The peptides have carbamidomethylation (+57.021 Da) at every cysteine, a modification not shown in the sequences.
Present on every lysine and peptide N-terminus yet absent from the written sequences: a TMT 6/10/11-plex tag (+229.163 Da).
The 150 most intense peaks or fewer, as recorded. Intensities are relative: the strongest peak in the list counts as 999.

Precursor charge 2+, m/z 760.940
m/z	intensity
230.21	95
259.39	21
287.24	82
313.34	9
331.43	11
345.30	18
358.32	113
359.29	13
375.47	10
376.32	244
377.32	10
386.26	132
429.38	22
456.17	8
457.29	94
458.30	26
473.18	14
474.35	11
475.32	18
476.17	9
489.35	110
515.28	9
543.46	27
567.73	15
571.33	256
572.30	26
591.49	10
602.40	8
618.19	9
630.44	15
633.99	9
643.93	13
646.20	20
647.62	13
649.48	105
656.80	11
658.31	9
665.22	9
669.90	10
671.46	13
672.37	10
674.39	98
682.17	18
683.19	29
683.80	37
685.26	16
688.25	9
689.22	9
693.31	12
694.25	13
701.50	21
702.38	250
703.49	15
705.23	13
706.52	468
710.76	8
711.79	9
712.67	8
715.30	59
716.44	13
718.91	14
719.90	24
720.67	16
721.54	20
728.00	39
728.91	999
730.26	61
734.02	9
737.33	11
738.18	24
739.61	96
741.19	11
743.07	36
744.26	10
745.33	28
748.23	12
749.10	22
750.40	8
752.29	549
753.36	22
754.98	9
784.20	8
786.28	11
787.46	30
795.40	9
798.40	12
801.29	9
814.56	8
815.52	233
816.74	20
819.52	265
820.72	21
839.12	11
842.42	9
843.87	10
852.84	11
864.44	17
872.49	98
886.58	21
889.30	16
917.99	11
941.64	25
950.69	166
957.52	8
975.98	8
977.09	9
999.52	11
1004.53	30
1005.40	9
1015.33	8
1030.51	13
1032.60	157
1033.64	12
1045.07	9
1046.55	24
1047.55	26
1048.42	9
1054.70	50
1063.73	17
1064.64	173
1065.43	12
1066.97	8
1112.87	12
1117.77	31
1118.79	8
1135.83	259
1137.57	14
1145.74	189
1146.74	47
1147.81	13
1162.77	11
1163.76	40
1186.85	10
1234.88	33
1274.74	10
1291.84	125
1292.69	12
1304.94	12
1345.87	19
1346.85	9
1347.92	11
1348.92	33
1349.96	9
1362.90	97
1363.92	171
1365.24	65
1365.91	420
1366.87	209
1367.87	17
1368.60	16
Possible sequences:
1. GVANMLGCIK, 99%
Mods: only the fixed ones
Explained intensity: 53%
Backbone bonds with an ion: 9 of 9
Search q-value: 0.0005
Protein's organism: Paratrimastix pyriformis
Measured neutral mass: 1519.865 Da
Order not shown by the fragments: none
Fragment matches: parent-H2O++ (752.29), y4 (706.52), y5 (819.52), y8 (1135.83), b4 (571.33), b5 (702.38), y1 (376.32), b6 (815.52), b9 (1145.74), y7 (1064.64), y6 (950.69), b8 (1032.60), b2 (386.26), a2 or y1-H2O (358.32), y2 (489.35), y3 (649.48), a5 (674.39), b7 (872.49), b3 (457.29), b1 (287.24), b9 isotope (1146.74), y9 (1234.88), a6 (787.46), a8 (1004.53), a4 (543.46), b4 isotope (572.30), y7-NH3 (1047.55), b3 isotope (458.30), y7-H2O (1046.55), a3 (429.38), y5 isotope (820.72), a1 (259.39), b5 isotope (703.49), b8 isotope (1033.64), y1 isotope (377.32), y7-NH3 isotope (1048.42)

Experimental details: Organism: Paratrimastix pyriformis. Sample details: material: cells; tmt channels: differential centrifugation subcellular fractions (LOPIT). Digest: trypsin. The mass spectrometer used was Orbitrap Fusion, with CID as the fragmentation method. Fragments were measured at unit resolution, so match them within 0.5 m/z.